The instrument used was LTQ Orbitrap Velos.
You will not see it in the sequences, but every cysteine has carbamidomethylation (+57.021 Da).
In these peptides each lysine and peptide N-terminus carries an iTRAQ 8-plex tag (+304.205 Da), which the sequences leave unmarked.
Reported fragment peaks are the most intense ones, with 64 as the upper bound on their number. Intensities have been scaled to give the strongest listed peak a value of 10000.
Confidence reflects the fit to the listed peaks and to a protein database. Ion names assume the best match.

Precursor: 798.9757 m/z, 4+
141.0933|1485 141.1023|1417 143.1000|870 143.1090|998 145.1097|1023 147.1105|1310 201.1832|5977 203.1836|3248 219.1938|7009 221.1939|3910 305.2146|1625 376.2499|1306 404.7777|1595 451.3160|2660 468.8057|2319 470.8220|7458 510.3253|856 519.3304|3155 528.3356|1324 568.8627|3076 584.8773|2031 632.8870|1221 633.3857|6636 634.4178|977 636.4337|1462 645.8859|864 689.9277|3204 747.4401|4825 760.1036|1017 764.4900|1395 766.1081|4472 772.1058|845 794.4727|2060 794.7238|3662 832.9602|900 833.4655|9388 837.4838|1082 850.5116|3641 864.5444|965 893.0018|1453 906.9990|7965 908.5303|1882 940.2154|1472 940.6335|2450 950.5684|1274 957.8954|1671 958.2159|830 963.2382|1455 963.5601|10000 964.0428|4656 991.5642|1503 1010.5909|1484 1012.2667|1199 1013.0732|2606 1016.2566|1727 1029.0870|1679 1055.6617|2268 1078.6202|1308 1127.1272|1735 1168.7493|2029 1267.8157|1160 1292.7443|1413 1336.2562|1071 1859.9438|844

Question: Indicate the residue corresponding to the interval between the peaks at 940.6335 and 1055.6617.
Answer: Delta = 115.0282; match: aspartate (D) (residue mass 115.0269).

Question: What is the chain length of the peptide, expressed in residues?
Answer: A total of 18 residues.

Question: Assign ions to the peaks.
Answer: cleaved tag (305.21), b1 (376.25), b2(2+) (404.78), y1 (451.32), b3(2+) (468.81), y3(2+) (470.82), b4-H2O(2+) (510.33), b4(2+) (519.33), y4(2+) (528.34), b5(2+) (568.86), y5(2+) (584.88), b6(2+) (633.39), y6(2+) (634.42), b7(2+) (689.93), b8(2+) (747.44), y8(2+) (764.49), prec-H2O(4+) (794.47), prec-NH3(4+) (794.72), b10(2+) (833.47), y10(2+) (850.51), b11(2+) (907.00), y3 (940.63), b13(2+) (1013.07), y13(2+) (1029.09), y4 (1055.66), y14(2+) (1078.62), b15(2+) (1127.13), y5 (1168.75), y6 (1267.82)

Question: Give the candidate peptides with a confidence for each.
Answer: AKQTVEIDGDFLVLDGKK [99%]

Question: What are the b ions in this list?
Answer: b1, b2, b3, b4, b5, b6, b7, b8, b10, b11, b13 and b15.